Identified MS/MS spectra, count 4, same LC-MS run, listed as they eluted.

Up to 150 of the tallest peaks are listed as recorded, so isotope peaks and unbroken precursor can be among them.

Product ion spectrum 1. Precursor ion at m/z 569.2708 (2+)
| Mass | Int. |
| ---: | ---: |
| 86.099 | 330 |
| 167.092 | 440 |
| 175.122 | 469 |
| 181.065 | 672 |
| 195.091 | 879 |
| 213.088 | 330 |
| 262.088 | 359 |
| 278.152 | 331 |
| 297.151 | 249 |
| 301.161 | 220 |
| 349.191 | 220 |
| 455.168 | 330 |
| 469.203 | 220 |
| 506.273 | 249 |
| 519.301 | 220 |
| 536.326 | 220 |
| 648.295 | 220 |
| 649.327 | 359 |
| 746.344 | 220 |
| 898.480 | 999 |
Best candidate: NM[+15.9949]LNSVNAMK
Conf.: 0.90
Share of listed intensity explained: 24%
Cleavages seen: 4 of 9
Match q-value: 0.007
Peak assignments: 86.099 is imm(L/I), 262.088 is b2, 278.152 is y2, 349.191 is y3, 649.327 is y6, 746.344 is y7-17

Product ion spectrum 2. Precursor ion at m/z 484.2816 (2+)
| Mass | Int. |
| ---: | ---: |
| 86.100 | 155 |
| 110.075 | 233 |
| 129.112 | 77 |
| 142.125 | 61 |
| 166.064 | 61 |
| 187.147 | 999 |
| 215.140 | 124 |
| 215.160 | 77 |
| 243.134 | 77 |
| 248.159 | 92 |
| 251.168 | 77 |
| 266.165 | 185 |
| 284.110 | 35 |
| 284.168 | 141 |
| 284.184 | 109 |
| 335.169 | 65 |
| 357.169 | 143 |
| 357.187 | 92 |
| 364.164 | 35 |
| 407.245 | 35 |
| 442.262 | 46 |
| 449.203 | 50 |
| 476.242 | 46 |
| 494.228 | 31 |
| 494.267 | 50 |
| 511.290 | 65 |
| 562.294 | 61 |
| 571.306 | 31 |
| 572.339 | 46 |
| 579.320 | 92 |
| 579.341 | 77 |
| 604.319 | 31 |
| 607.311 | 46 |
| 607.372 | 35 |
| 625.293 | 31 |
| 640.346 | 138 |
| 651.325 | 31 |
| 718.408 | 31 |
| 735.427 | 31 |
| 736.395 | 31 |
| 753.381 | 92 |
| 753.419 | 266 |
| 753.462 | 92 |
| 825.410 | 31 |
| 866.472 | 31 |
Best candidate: TILENLHK
Conf.: 0.99
Share of listed intensity explained: 45%
Cleavages seen: 5 of 7
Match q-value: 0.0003
Peak assignments: 187.147 is a2, 215.140 is b2, 243.134 is int(LE), 284.168 is y2, 494.267 is y4-17, 511.290 is y4, 571.306 is b5, 640.346 is y5, 735.427 is y6-18, 736.395 is y6-17, 753.419 is y6

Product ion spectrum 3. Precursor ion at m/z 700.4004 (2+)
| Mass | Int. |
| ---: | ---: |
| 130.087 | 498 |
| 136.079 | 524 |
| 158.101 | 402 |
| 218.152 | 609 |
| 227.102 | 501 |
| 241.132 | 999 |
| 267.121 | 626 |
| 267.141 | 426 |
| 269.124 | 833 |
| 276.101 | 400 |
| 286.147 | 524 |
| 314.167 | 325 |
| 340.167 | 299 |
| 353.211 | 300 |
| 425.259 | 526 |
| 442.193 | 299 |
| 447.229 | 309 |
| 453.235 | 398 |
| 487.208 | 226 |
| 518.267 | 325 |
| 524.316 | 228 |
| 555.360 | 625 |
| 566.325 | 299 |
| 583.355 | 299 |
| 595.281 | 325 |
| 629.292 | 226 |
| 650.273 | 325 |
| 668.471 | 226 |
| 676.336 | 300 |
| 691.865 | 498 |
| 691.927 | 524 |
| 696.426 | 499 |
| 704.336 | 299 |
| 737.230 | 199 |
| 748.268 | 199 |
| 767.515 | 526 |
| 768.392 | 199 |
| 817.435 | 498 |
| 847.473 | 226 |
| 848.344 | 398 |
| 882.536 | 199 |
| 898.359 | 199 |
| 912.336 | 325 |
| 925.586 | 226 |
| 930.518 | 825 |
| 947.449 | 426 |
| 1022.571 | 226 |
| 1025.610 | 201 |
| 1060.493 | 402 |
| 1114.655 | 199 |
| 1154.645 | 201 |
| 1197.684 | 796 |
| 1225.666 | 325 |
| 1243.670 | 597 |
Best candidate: REALLIVSASGGAR
Conf.: 0.90
Share of listed intensity explained: 26%
Cleavages seen: 7 of 13
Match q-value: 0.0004
Peak assignments: 269.124 is b2-17, 286.147 is b2, 447.229 is y5, 518.267 is y6, 555.360 is a5, 566.325 is b5-17, 583.355 is b5, 696.426 is b6, 882.536 is b8, 1025.610 is y11-18, 1114.655 is y12, 1154.645 is b12, 1197.684 is a13, 1225.666 is b13

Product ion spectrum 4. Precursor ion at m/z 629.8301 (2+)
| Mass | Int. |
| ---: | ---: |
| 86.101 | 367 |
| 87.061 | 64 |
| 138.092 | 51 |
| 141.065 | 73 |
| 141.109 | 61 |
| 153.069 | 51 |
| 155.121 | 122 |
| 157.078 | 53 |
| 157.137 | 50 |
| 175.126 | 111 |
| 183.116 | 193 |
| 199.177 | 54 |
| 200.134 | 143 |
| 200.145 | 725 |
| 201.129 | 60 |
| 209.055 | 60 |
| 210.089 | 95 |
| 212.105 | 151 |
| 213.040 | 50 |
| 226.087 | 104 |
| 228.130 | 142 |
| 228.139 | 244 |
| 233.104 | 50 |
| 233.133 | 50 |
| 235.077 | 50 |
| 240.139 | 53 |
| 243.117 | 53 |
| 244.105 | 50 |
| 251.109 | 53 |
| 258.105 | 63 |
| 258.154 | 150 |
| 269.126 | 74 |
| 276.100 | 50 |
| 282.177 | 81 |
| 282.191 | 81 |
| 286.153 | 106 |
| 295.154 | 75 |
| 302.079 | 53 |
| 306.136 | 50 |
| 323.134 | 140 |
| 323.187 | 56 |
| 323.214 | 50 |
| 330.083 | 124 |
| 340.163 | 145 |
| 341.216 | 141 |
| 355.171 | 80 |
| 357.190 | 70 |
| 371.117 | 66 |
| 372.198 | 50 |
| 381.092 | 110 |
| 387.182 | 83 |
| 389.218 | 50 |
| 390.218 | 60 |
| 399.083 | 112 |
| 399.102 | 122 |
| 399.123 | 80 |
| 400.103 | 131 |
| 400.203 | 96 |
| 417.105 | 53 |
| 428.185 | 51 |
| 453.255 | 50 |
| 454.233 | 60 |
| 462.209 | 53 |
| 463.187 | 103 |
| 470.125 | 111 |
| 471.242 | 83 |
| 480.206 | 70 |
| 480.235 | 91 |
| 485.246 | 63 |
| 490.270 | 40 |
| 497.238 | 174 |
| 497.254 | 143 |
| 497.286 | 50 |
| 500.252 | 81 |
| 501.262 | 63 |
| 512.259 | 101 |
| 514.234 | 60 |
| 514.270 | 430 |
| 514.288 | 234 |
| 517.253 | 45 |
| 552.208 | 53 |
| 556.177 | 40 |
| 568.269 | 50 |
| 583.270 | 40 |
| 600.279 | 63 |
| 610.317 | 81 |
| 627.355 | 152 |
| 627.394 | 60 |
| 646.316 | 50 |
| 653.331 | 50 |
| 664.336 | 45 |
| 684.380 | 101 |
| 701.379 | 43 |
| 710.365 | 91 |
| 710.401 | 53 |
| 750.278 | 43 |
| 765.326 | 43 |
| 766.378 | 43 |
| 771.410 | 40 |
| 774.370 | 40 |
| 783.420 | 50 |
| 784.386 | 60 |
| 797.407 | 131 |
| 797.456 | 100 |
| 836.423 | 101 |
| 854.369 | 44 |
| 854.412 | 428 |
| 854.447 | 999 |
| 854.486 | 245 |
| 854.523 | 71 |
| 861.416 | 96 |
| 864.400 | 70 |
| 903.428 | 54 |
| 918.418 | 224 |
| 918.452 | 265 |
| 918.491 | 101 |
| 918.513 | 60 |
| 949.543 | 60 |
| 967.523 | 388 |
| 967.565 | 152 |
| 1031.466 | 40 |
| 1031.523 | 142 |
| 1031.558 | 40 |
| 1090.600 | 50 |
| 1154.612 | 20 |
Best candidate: NLIGSM[+15.9949]LPNQR
Conf.: 0.90
Share of listed intensity explained: 21%
Cleavages seen: 5 of 10
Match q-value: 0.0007
Peak assignments: 228.130 is b2, 286.153 is y2-17, 341.216 is b3, 497.238 is y4-17, 514.270 is y4, 627.355 is y5, 854.447 is y8-64, 861.416 is y7, 967.523 is y9-64, 1031.523 is y9

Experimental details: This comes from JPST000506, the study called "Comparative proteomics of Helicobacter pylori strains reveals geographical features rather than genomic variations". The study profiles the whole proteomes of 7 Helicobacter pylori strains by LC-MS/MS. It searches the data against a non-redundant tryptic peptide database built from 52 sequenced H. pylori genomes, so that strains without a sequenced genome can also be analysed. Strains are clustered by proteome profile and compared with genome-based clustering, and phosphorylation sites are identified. Experimental condition: organism: Helicobacter pylori. Protease for the digest: trypsin.